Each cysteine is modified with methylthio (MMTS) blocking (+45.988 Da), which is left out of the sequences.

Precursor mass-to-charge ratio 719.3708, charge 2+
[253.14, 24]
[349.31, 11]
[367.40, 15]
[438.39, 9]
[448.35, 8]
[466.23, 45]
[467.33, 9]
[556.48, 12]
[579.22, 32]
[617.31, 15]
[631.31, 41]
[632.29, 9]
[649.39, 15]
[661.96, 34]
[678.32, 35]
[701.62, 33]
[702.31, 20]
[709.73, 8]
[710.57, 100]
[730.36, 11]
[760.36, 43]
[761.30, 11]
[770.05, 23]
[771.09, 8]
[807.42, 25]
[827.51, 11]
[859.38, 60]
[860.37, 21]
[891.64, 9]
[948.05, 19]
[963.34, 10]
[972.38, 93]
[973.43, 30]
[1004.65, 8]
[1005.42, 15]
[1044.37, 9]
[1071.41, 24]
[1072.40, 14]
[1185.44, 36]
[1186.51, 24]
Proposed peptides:
#1 DHNVLVEGVEQAK (99%)
Matched intensity: 74%
Bonds covered: 8 of 12
Source protein: Large ribosomal subunit protein mL37 (BEMITA_LOCUS10727, A0A9P0G2R0)
Residues: 93-105
Organism: Bemisia tabaci
Measured neutral mass: 1436.727 Da
Annotated peaks: 253.14 (b2), 448.35 (b4-H2O), 466.23 (b4), 467.33 (b4 isotope), 579.22 (b5), 631.31 (y6), 632.29 (y6 isotope), 661.96 (y12++), 678.32 (b6), 710.57 (parent-H2O++), 760.36 (y7), 761.30 (y7 isotope), 807.42 (b7), 859.38 (y8), 860.37 (y8 isotope), 963.34 (b9), 972.38 (y9), 973.43 (y9 isotope), 1071.41 (y10), 1072.40 (y10 isotope), 1185.44 (y11), 1186.51 (y11 isotope)

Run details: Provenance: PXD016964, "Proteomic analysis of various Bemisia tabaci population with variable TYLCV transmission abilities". Derived from Bemisia tabaci. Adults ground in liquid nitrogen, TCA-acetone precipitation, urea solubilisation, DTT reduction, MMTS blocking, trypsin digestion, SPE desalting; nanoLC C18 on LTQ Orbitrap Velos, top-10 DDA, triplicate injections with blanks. Sample details: material: whole adult insects; medium: cotton seedlings. enzyme=trypsin. Tandem mass spectra were obtained on LTQ Orbitrap Velos. Fragments were measured at unit resolution, so match them within 0.5 m/z.